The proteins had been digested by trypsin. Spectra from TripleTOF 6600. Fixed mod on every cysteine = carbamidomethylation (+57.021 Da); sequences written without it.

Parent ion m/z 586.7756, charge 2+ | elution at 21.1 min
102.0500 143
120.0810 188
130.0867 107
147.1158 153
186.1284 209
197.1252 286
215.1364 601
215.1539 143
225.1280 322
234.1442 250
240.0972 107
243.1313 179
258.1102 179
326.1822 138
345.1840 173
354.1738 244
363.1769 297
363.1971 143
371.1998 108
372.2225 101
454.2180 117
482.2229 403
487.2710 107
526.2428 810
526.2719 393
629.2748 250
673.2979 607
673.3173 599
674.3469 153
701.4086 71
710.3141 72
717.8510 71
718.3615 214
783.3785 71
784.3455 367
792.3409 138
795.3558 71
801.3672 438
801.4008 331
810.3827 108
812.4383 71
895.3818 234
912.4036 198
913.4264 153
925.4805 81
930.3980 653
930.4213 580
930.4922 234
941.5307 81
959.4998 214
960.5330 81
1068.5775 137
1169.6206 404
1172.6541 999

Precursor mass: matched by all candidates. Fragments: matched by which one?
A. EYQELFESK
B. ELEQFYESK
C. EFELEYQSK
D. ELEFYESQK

B. Match counts for b and y ions: 2 for A, 7 for B, 1 for C and 3 for D.

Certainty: very high, 99%
Interpreted peaks: immonium F 120.0810; y(1)-NH3 130.0867; a(2) 215.1364; y(2) 234.1442; b(2) 243.1313; b(4)-H2O 482.2229; y(4) 526.2428; y(5) 673.3173; y(6)-H2O 783.3785; y(6)-NH3 784.3455; b(6)-H2O 792.3409; y(6) 801.3672; b(6) 810.3827; y(7)-H2O 912.4036; y(7) 930.4213